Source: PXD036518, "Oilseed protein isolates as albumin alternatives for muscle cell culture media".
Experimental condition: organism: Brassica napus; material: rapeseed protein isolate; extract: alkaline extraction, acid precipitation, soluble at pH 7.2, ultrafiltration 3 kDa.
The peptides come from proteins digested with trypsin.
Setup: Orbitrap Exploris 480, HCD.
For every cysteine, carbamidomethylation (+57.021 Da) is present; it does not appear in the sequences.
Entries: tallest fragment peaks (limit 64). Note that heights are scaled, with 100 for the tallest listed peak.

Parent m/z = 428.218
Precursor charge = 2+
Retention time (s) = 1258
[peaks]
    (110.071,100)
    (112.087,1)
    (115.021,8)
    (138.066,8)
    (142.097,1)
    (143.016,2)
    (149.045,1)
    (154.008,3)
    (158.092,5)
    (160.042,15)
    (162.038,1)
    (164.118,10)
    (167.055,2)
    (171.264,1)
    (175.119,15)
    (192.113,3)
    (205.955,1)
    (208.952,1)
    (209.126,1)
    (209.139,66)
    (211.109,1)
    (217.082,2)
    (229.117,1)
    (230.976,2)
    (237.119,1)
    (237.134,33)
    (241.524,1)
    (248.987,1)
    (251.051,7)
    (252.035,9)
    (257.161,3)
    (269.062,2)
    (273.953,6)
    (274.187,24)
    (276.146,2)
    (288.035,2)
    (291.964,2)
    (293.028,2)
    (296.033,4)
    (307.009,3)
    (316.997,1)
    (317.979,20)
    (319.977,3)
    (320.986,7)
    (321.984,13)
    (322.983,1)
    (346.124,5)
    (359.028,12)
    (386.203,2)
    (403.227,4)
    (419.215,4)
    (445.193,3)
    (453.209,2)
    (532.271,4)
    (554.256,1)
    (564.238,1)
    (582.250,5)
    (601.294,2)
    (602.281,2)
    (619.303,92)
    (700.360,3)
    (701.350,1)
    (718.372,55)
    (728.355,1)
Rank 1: HVSEEVR
ID confidence: 99%
Share of listed intensity explained: 73% | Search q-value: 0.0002
Fragment matches:
  110.07 imm. H
  112.09 imm. R-NH3
  158.09 y1-NH3
  175.12 y1
  209.14 a2
  211.11 int(EV-H2O)
  217.08 int(SE)
  229.12 int(EV)
  237.13 b2
  257.16 y2-NH3
  274.19 y2
  346.12 int(SEE)
  386.20 y3-NH3
  403.23 y3
  419.22 precursor-H2O^2+
  445.19 int(VSEE)
  453.21 b4
  532.27 y4
  554.26 a5
  564.24 b5-H2O
  582.25 b5
  601.29 y5-H2O
  602.28 y5-NH3
  619.30 y5
  700.36 y6-H2O
  701.35 y6-NH3
  718.37 y6